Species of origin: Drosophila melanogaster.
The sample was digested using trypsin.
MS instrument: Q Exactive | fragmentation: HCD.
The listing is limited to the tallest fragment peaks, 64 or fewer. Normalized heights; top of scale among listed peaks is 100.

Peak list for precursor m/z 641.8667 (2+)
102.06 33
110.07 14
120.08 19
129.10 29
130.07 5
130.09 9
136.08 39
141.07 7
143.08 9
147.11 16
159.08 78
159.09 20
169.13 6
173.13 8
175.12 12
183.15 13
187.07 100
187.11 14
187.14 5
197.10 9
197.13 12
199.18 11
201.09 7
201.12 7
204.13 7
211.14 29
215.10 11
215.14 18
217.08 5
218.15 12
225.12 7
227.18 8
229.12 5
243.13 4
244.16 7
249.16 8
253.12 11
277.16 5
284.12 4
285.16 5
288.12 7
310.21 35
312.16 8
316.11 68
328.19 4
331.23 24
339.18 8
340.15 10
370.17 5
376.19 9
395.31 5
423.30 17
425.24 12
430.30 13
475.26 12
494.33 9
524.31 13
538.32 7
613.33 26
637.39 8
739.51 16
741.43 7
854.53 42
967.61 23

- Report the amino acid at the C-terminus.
  Lysine, symbol K.

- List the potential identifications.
    DAEIDVPLVLAK (confidence 0.99)

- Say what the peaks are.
  147.11: y(1)
218.15: y(2)
331.23: y(3)
430.30: y(4)
739.51: y(7)
854.53: y(8)
967.61: y(9)
187.07: b(2)
316.11: b(3)
129.10: y(1)-H2O
130.09: y(1)-NH3
201.12: y(2)-NH3
159.08: a(2)
288.12: a(3)
169.13: VP-CO internal
183.15: PL-CO internal
187.11: DV-CO internal
197.13: VP internal
201.09: AE internal
211.14: PL internal
215.10: DV internal
215.14: EI-CO internal
225.12: EI-H2O internal
229.12: ID internal
243.13: EI internal
310.21: VPL internal
312.16: DVP internal
328.19: IDV internal
423.30: PLVL internal
425.24: IDVP internal
494.33: PLVLA internal
102.06: imm. E

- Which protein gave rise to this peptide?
  Eukaryotic translation initiation factor 3 subunit C (eIF3c, A1ZAX1), residues 300 to 311.

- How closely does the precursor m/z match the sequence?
  Compared with the calculated m/z (641.8663), the error amounts to +0.6 ppm.

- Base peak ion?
  The peak at m/z 187.07 belongs to b(2), i.e. the first 2 residues (DA), charge 1+.